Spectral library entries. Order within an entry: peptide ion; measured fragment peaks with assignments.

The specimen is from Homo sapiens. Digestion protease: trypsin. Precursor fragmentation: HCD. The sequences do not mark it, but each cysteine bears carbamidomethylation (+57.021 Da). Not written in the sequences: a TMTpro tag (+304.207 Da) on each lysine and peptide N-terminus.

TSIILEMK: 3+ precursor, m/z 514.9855
{120.081, 2},
{167.081, 9},
{185.092, 2},
{199.180, 5} <internal-II-CO>,
{215.085, 3},
{215.139, 9} <internal-LE-CO>,
{227.176, 2} <internal-II>,
{227.750, 4},
{230.170, 4},
{232.178, 2},
{233.095, 2},
{233.180, 3},
{243.134, 8} <internal-LE>,
{305.214, 5} <whole tag>,
{388.253, 2},
{388.289, 4},
{406.262, 8} <b1>,
{450.318, 2},
{451.320, 61} <y1>,
{465.299, 3} <a2>,
{475.283, 12} <b2-H2O>,
{492.292, 3},
{493.294, 46} <b2>,
{560.370, 2},
{576.367, 2},
{577.380, 1},
{578.383, 24} <a3>,
{582.359, 43} <y2>,
{588.366, 15} <b3-H2O>,
{605.379, 3},
{606.377, 100} <b3>,
{691.466, 6} <a4>,
{693.391, 7} <y3-H2O>,
{711.402, 22} <y3>,
{719.378, 2},
{719.461, 66} <b4>,
{719.544, 2},
{824.485, 9} <y4>,
{832.545, 8} <b5>,
{961.587, 4} <b6>
Reliability: 99%

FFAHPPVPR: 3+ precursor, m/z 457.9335
{110.071, 100} <immonium H>,
{115.086, 3},
{120.081, 38} <immonium F>,
{136.075, 4},
{169.133, 3} <internal-PV-CO>,
{175.118, 7} <y1>,
{191.117, 3},
{197.128, 4} <internal-PV>,
{230.171, 5},
{234.650, 6} <y4 2+>,
{239.172, 3},
{255.145, 12} <y2-NH3>,
{272.171, 12} <y2>,
{283.176, 12} <y5 2+>,
{294.180, 6} <internal-PPV>,
{305.215, 9} <whole tag>,
{317.198, 7},
{374.236, 4},
{392.247, 20},
{418.299, 5},
{424.288, 4} <a1>,
{451.320, 30},
{452.284, 19} <b1>,
{468.291, 45} <y4>,
{477.335, 4},
{505.331, 28},
{522.357, 8},
{548.317, 6} <y5-NH3>,
{565.344, 45} <y5>,
{571.356, 6} <a2>,
{598.388, 21},
{599.349, 33} <b2>,
{633.388, 22},
{642.393, 8} <a3>,
{669.431, 4},
{670.387, 36} <b3>,
{704.425, 9},
{740.462, 4},
{775.465, 3},
{779.451, 3}
Reliability: 99%

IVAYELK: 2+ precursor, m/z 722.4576
{110.071, 16},
{120.081, 11},
{136.076, 8} <immonium Y>,
{230.172, 35},
{232.178, 11},
{233.181, 21},
{305.216, 49} <whole tag>,
{388.290, 12},
{390.305, 48} <a1>,
{418.300, 100} <b1>,
{420.243, 6} <y4-NH3 2+>,
{451.322, 81} <y1>,
{489.373, 7} <a2>,
{508.343, 17},
{517.369, 65} <b2>,
{538.355, 6},
{560.412, 5} <a3>,
{564.406, 45} <y2>,
{588.406, 61} <b3>,
{609.392, 11},
{663.394, 6},
{693.448, 32} <y3>,
{704.471, 8},
{751.469, 34} <b4>,
{852.517, 8} <a5>,
{856.512, 34} <y4>,
{880.512, 60} <b5>,
{927.549, 38} <y5>,
{993.597, 22} <b6>,
{1026.617, 37} <y6>,
{1139.704, 10},
{1211.744, 5},
{1214.742, 7},
{1265.744, 6},
{1281.785, 15},
{1282.778, 39},
{1283.775, 50},
{1286.785, 22},
{1287.787, 25},
{1288.791, 31}
Reliability: 99%